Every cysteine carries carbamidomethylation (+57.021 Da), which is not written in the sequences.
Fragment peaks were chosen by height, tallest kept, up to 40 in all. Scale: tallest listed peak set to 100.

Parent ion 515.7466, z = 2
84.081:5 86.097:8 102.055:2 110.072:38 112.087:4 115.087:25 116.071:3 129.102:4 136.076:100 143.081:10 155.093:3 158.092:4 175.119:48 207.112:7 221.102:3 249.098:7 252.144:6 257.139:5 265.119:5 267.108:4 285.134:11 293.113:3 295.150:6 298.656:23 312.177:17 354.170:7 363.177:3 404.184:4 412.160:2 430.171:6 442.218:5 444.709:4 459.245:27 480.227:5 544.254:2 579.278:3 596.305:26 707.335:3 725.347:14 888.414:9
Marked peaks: 175.119 is y1; 312.177 is y2; 459.245 is y3; 596.305 is y4; 298.656 is y4^2; 725.347 is y5; 363.177 is y5^2; 888.414 is y6; 444.709 is y6^2; 480.227 is y7^2; 143.081 is b2; 158.092 is y1-NH3; 295.150 is y2-NH3; 442.218 is y3-NH3; 579.278 is y4-NH3; 707.335 is y5-H2O; 354.170 is y5-H2O^2; 115.087 is a2; 249.098 is EH-H2O internal; 257.139 is HF-CO internal; 265.119 is YE-CO internal; 267.108 is EH internal; 285.134 is HF internal; 293.113 is YE internal; 412.160 is YEH-H2O internal; 430.171 is YEH internal; 102.055 is immonium E; 110.072 is immonium H; 112.087 is immonium R-NH3; 136.076 is immonium Y
Putative peptide: AAYEHFHR (high)
Monoisotopic mass: 1029.4781 Da | Precursor mass error: +0.6 ppm | Intensity explained: 90% | Protein: Periplakin (PPL, O60437) | Organism: Homo sapiens | Observed mass: 1029.479 Da | Order taken from the database: none

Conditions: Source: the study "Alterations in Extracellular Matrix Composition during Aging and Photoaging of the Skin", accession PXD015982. Taxonomy: Homo sapiens. Recorded for this sample: material: skin, forearm (sun-exposed). Peptides were generated by digestion with trypsin. Spectra from LTQ Orbitrap Velos.